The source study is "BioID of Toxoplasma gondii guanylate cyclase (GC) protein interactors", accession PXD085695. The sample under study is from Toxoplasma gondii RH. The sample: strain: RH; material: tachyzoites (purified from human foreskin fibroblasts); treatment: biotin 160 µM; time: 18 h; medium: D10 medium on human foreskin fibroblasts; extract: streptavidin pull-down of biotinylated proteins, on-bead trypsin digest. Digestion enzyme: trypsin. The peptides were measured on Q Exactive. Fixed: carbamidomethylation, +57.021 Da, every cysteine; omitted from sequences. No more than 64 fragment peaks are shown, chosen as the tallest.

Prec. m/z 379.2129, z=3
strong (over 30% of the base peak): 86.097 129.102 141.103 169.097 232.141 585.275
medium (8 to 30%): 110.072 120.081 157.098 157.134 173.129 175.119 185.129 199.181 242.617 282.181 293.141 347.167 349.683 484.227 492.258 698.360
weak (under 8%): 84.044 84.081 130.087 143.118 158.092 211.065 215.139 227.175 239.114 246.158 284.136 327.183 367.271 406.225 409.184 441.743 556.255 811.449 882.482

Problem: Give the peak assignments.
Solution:
175.119 y1
232.141 y2
347.167 y3
484.227 y4
242.617 y4++
585.275 y5
293.141 y5++
698.360 y6
349.683 y6++
811.449 y7
406.225 y7++
882.482 y8
441.743 y8++
327.183 y9+++
157.098 b2
158.092 y1-NH3
284.136 y5-H2O++
129.102 a2
141.103 PA-CO internal
157.134 AL-CO internal
169.097 PA internal
185.129 AL internal
199.181 LI-CO internal
215.139 IT internal
227.175 LI internal
239.114 TH internal
282.181 PAL internal
86.097 imm(L/I)
110.072 imm(H)

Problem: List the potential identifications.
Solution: GVPALITHDGR
Confidence: confident